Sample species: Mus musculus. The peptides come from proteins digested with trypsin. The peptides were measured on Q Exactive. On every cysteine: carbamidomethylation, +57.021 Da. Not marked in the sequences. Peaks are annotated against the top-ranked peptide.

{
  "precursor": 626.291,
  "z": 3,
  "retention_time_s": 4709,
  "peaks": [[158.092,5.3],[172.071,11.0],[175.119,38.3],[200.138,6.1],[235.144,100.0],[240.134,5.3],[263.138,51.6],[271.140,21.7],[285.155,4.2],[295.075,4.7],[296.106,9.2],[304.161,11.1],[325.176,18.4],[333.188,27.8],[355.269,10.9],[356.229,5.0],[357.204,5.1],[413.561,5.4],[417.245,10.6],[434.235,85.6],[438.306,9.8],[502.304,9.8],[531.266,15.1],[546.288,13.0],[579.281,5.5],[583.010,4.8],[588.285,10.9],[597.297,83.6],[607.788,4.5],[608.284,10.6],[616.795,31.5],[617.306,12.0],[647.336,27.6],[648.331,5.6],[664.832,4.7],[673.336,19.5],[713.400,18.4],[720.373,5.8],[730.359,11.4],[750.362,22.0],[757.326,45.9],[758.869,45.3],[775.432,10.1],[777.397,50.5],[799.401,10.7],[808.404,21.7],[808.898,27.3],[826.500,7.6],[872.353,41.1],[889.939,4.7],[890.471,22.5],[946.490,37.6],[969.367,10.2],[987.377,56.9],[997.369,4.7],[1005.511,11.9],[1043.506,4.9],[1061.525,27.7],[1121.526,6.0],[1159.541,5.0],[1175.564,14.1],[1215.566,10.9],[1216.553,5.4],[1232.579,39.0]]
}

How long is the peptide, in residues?
A total of 16 residues.

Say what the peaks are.
y1 +R: 175.12
y3 +SA: 333.19
y4 +T: 434.24
y5 +Y: 597.30
y6 +C: 757.33
y7 +D: 872.35
y8 +D: 987.38
b3 +KLL: 355.27
b4 +M(+15.99): 502.30
b5^2 +M(+15.99): 325.18
b6 +A: 720.37
b7 +G: 777.40
b8 +I: 890.47
b9 +D: 1005.51
y1-NH3: 158.09
y5-H2O: 579.28
y8-H2O: 969.37
b4-CH4SO: 438.31
b7-CH4SO: 713.40
internal-M(+15.99)M(+15.99): 295.08

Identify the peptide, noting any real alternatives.
- KLLM(+15.99)M(+15.99)AGIDDCYTSAR | firm, 99%

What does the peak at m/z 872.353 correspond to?
The ion at m/z 872.353 is y7, corresponding to the last 7 residues (DCYTSAR), charge 1+.

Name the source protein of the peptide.
Small ribosomal subunit protein uS5 (Rps2, P25444), residues 212 to 227; it is shared, with other genes numbering 1.

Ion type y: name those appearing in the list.
y1, y3, y4, y5, y6, y7 and y8.